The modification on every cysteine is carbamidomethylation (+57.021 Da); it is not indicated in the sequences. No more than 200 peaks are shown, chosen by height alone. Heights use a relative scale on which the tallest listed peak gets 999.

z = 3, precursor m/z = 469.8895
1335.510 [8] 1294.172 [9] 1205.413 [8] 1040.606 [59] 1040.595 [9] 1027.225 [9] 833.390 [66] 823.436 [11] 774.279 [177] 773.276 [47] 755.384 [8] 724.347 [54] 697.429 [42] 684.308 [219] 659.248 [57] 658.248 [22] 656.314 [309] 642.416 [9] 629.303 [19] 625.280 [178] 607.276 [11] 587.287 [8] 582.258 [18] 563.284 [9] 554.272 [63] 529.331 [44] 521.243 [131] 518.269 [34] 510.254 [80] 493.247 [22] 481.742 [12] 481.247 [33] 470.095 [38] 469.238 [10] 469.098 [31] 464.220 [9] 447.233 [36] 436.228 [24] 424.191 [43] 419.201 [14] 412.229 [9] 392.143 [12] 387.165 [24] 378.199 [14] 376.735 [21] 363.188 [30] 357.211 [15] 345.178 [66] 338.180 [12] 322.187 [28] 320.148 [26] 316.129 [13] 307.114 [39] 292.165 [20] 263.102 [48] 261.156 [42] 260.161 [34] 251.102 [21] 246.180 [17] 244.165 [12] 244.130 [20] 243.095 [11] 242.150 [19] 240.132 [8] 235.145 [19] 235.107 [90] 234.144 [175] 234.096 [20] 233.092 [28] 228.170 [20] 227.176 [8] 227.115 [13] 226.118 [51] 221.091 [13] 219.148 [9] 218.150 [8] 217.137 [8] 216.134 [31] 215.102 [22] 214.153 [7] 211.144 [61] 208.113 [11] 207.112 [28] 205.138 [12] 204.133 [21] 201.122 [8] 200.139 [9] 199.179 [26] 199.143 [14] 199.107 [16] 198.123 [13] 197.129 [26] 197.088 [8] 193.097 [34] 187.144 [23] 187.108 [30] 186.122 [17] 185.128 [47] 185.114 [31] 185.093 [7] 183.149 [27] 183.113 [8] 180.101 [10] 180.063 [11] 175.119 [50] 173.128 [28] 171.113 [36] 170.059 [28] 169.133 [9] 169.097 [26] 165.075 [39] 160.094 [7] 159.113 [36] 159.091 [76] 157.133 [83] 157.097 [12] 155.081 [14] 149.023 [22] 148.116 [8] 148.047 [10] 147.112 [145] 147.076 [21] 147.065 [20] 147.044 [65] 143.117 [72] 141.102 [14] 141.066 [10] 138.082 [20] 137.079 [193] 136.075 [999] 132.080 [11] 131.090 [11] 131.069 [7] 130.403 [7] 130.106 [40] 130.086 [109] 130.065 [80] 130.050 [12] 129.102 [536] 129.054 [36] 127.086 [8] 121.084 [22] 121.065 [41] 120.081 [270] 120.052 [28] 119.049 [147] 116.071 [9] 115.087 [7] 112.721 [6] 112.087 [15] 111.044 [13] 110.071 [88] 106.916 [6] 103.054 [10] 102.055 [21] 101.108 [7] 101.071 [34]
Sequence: SRGYGYVDFESK (confidence 99%)
Modifications: none | Cleavages seen: 8 of 11 | Protein match: Nsr1 protein (DASC09_047680, A0AAV5QRA1) | Location: 252-263 | Precursor neutral mass: 1406.647 Da
Ion assignments: Imm-K (101.108), Imm-E (102.055), Imm-R-NH3 (112.087), Imm-F (120.081), Imm-F iso1 (121.084), y(1)-H2O (129.102), y(1)-NH3 (130.086), Imm-Y (136.075), Imm-Y iso1 (137.079), Imm-Y iso2 (138.082), y(1) (147.112), y(1) iso1 (148.116), y(2)-H2O (216.134), y(2)-H2O iso1 (217.137), b(2)-NH3 (227.115), y(2) (234.144), y(2) iso1 (235.145), y(3)-H2O (345.178), y(3) (363.188), internal-DFE (392.143), a(4) (436.228), b(4) (464.220), a(5) (493.247), y(4) (510.254), b(5) (521.243), y(5)-H2O (607.276), y(5) (625.280), a(6) (656.314), b(6) (684.308), y(6) (724.347)

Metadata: Sample source (organism): Saccharomycopsis capsularis. Sample details: strain: NRRL Y-17639; genotype: tRNA-Leu(CAG) deletion; material: cells; treatment: sporulation condition; medium: YM agar; time: 24 days at 25 °C. Protease used: trypsin. For these measurements the instrument was Q Exactive. Where isotope peaks gave a fragment's charge, it was converted to its singly charged m/z.